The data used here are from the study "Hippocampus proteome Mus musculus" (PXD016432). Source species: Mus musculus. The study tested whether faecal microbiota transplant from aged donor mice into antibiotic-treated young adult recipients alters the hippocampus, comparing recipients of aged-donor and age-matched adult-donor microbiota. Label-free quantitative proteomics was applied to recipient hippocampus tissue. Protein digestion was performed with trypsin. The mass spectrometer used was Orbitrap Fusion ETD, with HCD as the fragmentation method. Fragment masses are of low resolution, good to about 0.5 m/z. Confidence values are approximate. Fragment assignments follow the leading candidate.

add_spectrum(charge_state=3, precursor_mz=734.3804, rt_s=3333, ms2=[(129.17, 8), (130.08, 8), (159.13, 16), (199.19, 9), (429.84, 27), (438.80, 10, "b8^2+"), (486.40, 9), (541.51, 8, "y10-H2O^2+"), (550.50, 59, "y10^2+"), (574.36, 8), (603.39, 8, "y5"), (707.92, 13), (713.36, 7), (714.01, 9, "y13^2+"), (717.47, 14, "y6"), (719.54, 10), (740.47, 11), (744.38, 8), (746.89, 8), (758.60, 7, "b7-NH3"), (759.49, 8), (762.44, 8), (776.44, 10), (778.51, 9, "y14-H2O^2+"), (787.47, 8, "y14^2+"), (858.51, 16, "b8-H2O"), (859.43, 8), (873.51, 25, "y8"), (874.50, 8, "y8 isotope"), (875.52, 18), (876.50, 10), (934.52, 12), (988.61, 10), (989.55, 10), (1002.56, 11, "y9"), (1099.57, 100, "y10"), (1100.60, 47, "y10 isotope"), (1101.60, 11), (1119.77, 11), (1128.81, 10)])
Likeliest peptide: [Carbamyl]-AVGKDNFTLIPEGVNGIEER (confidence 0.35)